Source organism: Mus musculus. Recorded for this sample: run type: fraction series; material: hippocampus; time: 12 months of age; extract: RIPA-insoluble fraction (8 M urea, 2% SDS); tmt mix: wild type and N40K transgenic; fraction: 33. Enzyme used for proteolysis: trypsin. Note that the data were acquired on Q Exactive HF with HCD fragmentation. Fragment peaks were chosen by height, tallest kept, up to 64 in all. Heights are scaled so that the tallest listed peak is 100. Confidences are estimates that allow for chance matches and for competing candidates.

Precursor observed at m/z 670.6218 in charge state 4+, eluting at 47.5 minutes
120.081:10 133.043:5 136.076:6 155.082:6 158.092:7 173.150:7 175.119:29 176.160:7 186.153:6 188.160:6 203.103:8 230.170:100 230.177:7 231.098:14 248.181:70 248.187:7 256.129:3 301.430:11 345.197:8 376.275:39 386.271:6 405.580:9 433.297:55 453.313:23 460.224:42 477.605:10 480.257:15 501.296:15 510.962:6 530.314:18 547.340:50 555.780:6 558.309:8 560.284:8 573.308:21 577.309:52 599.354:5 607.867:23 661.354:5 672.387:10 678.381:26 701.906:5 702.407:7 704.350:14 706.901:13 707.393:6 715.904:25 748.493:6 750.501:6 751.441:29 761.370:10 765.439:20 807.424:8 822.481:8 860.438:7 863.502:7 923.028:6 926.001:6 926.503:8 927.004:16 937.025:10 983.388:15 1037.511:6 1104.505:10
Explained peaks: 230.17: intact tag; 376.28: y1; 386.27: b1; 405.58: b7^3; 433.30: y2; 460.22: y6-NH3^2; 477.61: b9^3; 530.31: y3-NH3; 547.34: y3; 599.35: b7-NH3^2; 607.87: b7^2; 661.35: y4-NH3; 672.39: b8^2; 678.38: y4; 706.90: b9-H2O^2; 707.39: b9-NH3^2; 715.90: b9^2; 765.44: b10^2; 807.42: y5; 863.50: b12-H2O^2; 937.03: b13^2; 1037.51: y7
ID: (+229.16)-RAEVGK(+229.16)DESVITEEMNGK(+229.16) (prob. 99%)
Molecular formula: C105[13C]12H198N27[15N]3O38S | Monoisotopic mass: 2678.4518 Da | Precursor mass error: +2.4 ppm | Cleavages seen: 11 of 17 | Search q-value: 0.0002 | From protein: Band 4.1-like protein 2 (Epb41l2, O70318) | Species: Mus musculus | Observed mass: 2678.458 Da | Order not fixed by the main ion series: A2-D7, T12-E13